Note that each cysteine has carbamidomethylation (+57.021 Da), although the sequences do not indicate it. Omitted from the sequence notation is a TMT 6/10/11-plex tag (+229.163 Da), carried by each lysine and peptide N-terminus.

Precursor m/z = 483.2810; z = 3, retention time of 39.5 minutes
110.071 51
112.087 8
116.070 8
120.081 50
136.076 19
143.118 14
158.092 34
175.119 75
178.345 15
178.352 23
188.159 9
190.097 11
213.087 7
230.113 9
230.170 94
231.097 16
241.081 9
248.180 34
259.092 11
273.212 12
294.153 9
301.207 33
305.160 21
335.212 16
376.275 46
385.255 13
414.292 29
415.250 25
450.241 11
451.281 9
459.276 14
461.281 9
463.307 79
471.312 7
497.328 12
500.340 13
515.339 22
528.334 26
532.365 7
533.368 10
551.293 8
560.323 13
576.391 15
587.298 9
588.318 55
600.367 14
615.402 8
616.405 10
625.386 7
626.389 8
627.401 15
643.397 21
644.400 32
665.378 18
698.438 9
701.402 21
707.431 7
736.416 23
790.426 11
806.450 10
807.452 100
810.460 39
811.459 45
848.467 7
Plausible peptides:
* TQEIFHSK (99%)
Modifications: only the fixed ones
Molecular formula: C60[13C]8H108N14[15N]2O18
Share of listed intensity explained: 31%
Bonds covered: 6 of 7
Protein match: Retinoic acid-induced protein 1 (RAI1, Q7Z5J4)
Position in protein: 1152-1159
Observed mass: 1446.821 Da
Residues the ladder does not order: T1-Q2
Annotation: intact tag = 230.170, y_2+ = 463.307, b_3+ = 588.318, immonium H = 110.071, immonium F = 120.081, y_1+ = 376.275, b_4+ = 701.402, y_3+ = 600.367, b_2+ = 459.276, a_3+ = 560.323, b_5+ = 848.467

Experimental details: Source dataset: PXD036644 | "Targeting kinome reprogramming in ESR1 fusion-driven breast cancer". Organisms in this study: Homo sapiens and Mus musculus. Protein cleavage by trypsin. Note that the data were acquired on LTQ Orbitrap with HCD fragmentation.